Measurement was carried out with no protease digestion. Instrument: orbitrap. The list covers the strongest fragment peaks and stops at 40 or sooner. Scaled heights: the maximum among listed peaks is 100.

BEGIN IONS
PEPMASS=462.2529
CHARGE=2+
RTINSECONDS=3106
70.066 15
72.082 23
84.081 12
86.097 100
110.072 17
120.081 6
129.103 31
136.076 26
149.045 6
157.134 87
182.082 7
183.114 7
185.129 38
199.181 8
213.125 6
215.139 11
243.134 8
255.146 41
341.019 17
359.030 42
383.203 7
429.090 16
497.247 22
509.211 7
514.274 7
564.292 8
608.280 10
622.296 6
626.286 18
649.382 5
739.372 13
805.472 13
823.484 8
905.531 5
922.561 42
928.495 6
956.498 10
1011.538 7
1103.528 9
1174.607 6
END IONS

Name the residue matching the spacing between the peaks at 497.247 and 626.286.
Here the gap is 129.039, a match for glutamate (E) with its residue mass of 129.043.

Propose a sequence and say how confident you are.
ALLENGAHV (99%)

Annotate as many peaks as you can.
- immonium V, 72.08
- immonium L/I, 86.10
- immonium H, 110.07
- a2, 157.13
- b2, 185.13
- internal LE-CO, 215.14
- internal LE, 243.13
- y2, 255.15
- y4, 383.20
- y5, 497.25
- y6-H2O, 608.28
- y6, 626.29
- y7, 739.37

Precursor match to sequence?
Computed m/z 462.2509, giving +4.3 ppm error.

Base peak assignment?
The m/z 86.097 peak is immonium L/I, meaning the immonium ion of leucine or isoleucine.

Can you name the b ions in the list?
b2.